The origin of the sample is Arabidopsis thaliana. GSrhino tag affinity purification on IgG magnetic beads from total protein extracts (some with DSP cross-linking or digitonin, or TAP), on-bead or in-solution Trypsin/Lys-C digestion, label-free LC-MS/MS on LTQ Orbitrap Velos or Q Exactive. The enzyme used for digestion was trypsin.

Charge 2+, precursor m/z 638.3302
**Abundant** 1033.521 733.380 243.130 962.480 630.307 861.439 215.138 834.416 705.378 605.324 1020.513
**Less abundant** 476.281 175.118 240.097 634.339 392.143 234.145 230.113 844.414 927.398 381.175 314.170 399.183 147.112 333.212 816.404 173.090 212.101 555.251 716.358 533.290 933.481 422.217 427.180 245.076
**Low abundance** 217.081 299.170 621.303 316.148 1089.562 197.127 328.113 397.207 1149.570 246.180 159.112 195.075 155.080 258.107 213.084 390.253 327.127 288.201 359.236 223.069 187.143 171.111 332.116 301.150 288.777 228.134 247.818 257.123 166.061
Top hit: LEATQQESTIR
Confidence: firm
Other candidates: none close
Theoretical neutral mass: 1274.6466 Da; Error: -0.6 ppm; Share of listed intensity explained: 57%; Precursor neutral mass: 1274.646 Da; Order not shown by the fragments: L1-E2, S8-T9
Ions assigned:
mz,ion
155.08,internal AT-H2O
173.09,internal AT
175.12,y1
212.10,internal TQ-H2O
215.14,a2
217.08,internal ES
230.11,internal TQ
243.13,b2
257.12,internal QQ
288.20,y2
301.15,internal ATQ
314.17,b3
397.21,b4-H2O
422.22,y7-H2O^2
476.28,y4
605.32,y5
716.36,y6-NH3
733.38,y6
844.41,y7-NH3
861.44,y7
962.48,y8
1033.52,y9
Looks chimeric with: QESVEATAEVSK [z=2] - y1 147.11, y2 234.15, b2 258.11, y3 333.21, y5 533.29, y6 634.34, y7 705.38, y8 834.42, y9 933.48, y10 1020.51